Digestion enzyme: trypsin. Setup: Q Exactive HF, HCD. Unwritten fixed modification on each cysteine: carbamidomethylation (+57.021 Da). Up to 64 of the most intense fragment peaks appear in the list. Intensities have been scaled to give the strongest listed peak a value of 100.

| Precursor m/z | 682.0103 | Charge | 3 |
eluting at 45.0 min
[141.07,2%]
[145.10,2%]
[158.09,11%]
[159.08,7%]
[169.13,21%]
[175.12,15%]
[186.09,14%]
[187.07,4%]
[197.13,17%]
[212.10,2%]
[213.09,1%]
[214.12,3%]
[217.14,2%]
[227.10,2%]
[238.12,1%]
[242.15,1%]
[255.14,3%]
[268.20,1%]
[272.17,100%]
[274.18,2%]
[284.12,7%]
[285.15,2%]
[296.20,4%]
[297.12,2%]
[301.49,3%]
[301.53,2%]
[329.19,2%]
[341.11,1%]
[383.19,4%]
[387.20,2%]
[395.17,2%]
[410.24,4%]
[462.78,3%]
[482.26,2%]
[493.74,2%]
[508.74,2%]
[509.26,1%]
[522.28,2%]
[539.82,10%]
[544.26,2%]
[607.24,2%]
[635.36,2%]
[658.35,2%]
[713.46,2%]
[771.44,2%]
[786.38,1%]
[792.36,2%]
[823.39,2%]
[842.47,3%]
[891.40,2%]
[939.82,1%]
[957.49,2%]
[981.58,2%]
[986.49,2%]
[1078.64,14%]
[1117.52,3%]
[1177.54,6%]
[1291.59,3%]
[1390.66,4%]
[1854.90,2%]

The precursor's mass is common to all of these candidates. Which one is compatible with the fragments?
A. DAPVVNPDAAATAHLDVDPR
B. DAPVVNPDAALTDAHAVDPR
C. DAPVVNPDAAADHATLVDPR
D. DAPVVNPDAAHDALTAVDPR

The answer is D, DAPVVNPDAAHDALTAVDPR.

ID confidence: 99%
Ion assignments: 272.17 -> y2, 169.13 -> int(PV-CO), 197.13 -> int(PV), 175.12 -> y1, 158.09 -> y1-NH3, 284.12 -> b3, 159.08 -> a2, 296.20 -> int(PVV), 410.24 -> int(PVVN), 383.19 -> b4, 187.07 -> b2, 214.12 -> int(VN), 255.14 -> y2-NH3, 842.47 -> y8, 658.35 -> y6, 544.26 -> b11^2, 957.49 -> y9, 212.10 -> int(NP), 482.26 -> b5, 607.24 -> int(PDAAHD), 395.17 -> int(DAAH), 771.44 -> y7, 387.20 -> y3, 213.09 -> int(PD)